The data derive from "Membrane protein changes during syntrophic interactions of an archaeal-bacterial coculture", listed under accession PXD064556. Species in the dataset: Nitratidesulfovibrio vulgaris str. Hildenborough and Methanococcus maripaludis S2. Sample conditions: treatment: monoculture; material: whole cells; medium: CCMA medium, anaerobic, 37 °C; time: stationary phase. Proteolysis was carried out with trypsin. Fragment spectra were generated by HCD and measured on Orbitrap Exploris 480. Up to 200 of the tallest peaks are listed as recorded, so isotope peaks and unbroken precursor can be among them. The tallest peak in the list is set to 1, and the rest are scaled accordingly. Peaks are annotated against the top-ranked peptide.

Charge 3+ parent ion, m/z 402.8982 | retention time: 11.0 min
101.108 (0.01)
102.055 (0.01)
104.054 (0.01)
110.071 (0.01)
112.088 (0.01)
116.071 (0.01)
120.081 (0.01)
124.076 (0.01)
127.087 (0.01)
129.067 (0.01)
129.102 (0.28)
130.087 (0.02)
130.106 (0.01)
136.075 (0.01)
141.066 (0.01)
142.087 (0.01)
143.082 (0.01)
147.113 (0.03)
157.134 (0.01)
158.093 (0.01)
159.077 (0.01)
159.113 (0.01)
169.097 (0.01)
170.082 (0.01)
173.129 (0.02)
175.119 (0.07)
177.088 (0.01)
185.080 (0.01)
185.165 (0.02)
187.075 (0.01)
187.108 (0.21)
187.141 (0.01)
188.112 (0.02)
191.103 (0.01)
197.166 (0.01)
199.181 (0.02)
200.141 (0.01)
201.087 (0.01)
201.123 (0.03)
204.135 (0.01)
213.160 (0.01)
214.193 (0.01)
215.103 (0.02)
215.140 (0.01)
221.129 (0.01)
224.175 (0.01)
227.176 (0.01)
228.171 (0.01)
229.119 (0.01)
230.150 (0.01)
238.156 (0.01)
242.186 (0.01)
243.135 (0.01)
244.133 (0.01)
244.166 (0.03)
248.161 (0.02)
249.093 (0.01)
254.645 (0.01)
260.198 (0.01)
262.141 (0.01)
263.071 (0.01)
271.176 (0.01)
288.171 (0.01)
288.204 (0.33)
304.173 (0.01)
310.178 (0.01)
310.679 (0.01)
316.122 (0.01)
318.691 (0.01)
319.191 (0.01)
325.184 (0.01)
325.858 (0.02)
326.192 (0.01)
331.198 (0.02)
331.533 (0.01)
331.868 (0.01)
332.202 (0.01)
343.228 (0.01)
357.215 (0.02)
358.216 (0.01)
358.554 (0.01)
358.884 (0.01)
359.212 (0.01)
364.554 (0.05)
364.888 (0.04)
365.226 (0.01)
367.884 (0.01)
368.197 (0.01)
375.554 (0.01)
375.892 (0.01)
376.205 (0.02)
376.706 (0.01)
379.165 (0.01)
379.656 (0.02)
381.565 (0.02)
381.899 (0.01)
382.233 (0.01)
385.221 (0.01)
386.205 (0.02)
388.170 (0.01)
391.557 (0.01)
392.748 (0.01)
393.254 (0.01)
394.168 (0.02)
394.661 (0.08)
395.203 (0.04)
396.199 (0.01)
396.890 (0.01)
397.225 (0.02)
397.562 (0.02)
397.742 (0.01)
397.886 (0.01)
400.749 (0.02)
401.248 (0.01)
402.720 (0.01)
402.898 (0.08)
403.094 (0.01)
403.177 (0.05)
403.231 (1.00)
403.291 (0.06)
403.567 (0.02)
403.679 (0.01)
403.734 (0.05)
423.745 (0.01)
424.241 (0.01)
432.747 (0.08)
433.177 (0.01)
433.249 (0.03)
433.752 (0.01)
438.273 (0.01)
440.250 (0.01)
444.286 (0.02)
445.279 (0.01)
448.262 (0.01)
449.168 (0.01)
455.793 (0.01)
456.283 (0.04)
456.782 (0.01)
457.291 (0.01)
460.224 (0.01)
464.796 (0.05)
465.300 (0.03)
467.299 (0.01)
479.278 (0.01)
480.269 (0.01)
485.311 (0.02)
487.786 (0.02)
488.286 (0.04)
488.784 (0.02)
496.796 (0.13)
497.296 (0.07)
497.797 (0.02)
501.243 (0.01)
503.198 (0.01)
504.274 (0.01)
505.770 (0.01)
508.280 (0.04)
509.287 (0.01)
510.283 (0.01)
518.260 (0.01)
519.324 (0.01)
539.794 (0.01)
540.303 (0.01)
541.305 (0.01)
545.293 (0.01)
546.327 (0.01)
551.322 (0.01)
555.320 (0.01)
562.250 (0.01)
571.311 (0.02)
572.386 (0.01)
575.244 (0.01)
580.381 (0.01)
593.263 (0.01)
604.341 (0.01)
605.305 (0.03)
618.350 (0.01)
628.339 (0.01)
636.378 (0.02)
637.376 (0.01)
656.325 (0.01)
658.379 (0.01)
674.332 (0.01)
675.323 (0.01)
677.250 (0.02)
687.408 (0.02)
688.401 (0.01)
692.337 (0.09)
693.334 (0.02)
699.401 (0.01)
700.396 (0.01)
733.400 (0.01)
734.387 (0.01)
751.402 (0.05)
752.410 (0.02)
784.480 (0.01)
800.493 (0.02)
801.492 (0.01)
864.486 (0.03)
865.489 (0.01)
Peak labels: 147.113 y1 +K, 248.161 y2 +T, 508.280 y4 +IM[Oxidation], 254.645 y4++, 636.378 y5 +K, 318.691 y5++, 751.402 y6 +D, 376.205 y6++, 864.486 y7 +I, 432.747 y7++, 496.796 y8++ +K, 331.533 y8+++, 546.327 y9++ +V, 364.554 y9+++, 215.103 b2 +DV, 456.283 b4 +KI, 571.311 b5 +D, 699.401 b6 +K, 480.269 b8++ +IM[Oxidation], 129.102 y1-H2O, 130.087 y1-NH3, 230.150 y2-H2O, 116.071 y2-NH3++, 331.198 y3-CH4SO, 444.286 y4-CH4SO, 310.178 y5-NH3++, 687.408 y6-CH4SO, 733.400 y6-H2O, 800.493 y7-CH4SO, 400.749 y7-CH4SO++, 423.745 y7-H2O++, 464.796 y8-CH4SO++, 487.786 y8-H2O++, 488.286 y8-NH3++, 325.184 b3-H2O, 438.273 b4-H2O, 397.742 b7-H2O++, 187.108 a2, 381.565 parent-CH4SO+++, 396.890 parent-H2O+++, 397.225 parent-NH3+++, 402.898 parent+++, 357.215 int(KID), 485.311 int(KIDK), 101.108 K immonium, 104.054 M immonium, 130.106 y1-H2O isotope, 188.112 a2 isotope, 310.679 y5-NH3++ isotope, 319.191 y5++ isotope, 331.868 y8+++ isotope, 358.216 int(KID) isotope, 364.888 y9+++ isotope, 365.226 y9+++ 2nd isotope, 376.706 y6++ isotope, 381.899 parent-CH4SO+++ isotope, 382.233 parent-CH4SO+++ 2nd isotope, 397.562 parent-NH3+++ isotope, 401.248 y7-CH4SO++ isotope, 433.249 y7++ isotope, 433.752 y7++ 2nd isotope, 457.291 b4 isotope, 465.300 y8-CH4SO++ isotope, 488.784 y8-NH3++ isotope, 497.296 y8++ isotope, 497.797 y8++ 2nd isotope, 509.287 y4 isotope, 637.376 y5 isotope, 752.410 y6 isotope, 801.492 y7-CH4SO isotope, 865.489 y7 isotope
Putative IDs:
#1 DVKIDKIM[Oxidation]TK - 0.99
Modifications: oxidation on M8
Molecular formula: C52H95N13O17S
Monoisotopic mass: 1205.6690 Da
Precursor mass error: +3.2 ppm
Share of listed intensity explained: 41%
Backbone bonds with an ion: 8 of 9
Protein match: CBS domain-containing protein (MMP1016, Q6LYH5)
Location: 124-133
Taxon: Methanococcus maripaludis
Stretches of unproven order: I7-M8